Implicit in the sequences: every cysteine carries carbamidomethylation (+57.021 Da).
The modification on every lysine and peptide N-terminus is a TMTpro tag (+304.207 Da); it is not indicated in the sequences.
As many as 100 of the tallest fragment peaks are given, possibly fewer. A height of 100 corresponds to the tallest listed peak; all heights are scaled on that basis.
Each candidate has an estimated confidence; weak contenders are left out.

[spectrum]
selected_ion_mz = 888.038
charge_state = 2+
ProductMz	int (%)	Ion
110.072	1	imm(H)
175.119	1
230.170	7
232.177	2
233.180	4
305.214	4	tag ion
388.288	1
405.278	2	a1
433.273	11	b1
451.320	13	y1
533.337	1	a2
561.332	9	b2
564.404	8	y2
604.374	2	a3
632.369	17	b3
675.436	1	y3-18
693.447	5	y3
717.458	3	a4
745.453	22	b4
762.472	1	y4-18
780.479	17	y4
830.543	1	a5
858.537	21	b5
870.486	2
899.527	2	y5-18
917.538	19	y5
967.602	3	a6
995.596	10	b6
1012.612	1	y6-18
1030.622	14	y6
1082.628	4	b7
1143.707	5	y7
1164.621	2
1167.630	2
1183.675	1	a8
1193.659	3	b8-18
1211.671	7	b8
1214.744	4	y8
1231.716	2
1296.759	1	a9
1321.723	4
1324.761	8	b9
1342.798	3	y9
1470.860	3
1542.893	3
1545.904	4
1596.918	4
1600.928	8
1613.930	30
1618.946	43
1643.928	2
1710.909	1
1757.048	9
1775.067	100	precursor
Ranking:
  QQAILHSELK - 99%
Calculated mass: 1774.0598 Da | Share of listed intensity explained: 71% | Bond coverage: 9 of 9 | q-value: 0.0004 | Protein match: Apolipoprotein B-100 (APOB, A0A9F3QUS3) | Residues: 1572-1581 | Order not fixed by the main ion series: none

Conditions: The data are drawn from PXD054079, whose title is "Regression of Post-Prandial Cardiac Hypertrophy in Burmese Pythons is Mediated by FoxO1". Sample species: Python bivittatus. The study asks how post-prandial cardiac hypertrophy in Burmese pythons regresses during fasting after a meal. Python ventricular tissue from several feeding timepoints (2 pythons per timepoint, 2 preparations per ventricle) was profiled by TMT-based proteomics alongside transcriptomics, and FoxO1 function was tested in cultured cardiomyocytes treated with post-fed python plasma. Experimental condition: material: heart ventricle tissue; mixed: pooled feeding timepoints (TMT multiplex). Proteins were subjected to digestion with trypsin. These spectra were measured on Q Exactive HF-X. Fragment peaks have been charge-reduced to 1+ wherever their charge could be determined.